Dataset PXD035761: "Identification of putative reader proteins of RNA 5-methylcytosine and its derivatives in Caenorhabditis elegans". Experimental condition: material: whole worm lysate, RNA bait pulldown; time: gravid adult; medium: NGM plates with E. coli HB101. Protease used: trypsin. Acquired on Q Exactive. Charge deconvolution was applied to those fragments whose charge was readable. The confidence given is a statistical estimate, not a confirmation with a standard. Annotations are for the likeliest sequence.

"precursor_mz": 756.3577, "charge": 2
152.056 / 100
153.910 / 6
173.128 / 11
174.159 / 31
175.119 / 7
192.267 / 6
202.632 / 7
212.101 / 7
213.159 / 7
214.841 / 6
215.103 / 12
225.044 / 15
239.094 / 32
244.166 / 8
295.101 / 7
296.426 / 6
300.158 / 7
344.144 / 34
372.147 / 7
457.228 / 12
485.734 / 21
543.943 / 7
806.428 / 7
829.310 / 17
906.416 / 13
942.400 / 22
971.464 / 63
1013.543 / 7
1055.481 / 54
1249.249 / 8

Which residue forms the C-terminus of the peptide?
Arginine, symbol R.

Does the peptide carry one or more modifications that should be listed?
Yes. To report: carbamidomethylation on C11.

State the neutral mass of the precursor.
1510.701 Da = 2 × (m/z − 1.00728).

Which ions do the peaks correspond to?
y8 1055.48
b3 344.14
y7 942.40
y6 829.31
b2 215.10
b4 457.23
y1 175.12

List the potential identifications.
1) VDEIIIYDESC[+57.0215]R: 0.99